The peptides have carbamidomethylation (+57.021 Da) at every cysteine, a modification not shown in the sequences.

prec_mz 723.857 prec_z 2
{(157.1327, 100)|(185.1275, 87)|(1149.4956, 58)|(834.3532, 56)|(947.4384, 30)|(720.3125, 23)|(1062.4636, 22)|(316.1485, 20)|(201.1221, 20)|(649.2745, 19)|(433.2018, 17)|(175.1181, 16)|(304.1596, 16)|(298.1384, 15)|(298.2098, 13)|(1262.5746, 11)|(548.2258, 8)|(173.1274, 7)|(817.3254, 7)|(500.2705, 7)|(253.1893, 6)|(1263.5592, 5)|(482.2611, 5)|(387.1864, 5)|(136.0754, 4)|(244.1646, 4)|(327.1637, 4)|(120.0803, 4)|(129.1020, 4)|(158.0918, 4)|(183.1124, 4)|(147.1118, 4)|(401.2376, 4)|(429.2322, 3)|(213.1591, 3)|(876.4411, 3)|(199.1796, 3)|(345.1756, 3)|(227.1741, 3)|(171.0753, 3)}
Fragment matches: a2 = 157.13, y1-NH3 = 158.09, internal IS-CO = 173.13, y1 = 175.12, internal IS-H2O = 183.11, b2 = 185.13, internal II-CO = 199.18, internal IS = 201.12, internal II = 227.17, internal ISD-H2O = 298.14, b3 = 298.21, y2 = 304.16, internal ISD = 316.15, internal IISD = 429.23, y3 = 433.20, b5-H2O = 482.26, b5 = 500.27, y4 = 548.23, y5 = 649.27, y6 = 720.31, y7-NH3 = 817.33, y7 = 834.35, y8 = 947.44, y9 = 1062.46, y10 = 1149.50, y11 = 1262.57
Rank 1: AIISDINATDEER (very strong)
Formula: C59H99N17O25 | Calculated monoisotopic mass: 1445.6998 Da | Explained intensity: 91% | Bonds covered: 11 of 12 | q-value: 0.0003

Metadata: Proteolytic enzyme: trypsin. Acquisition instrument: Q Exactive. Peaks come from MaxQuant's processed lists, in which most multiply charged fragments are given as 1+.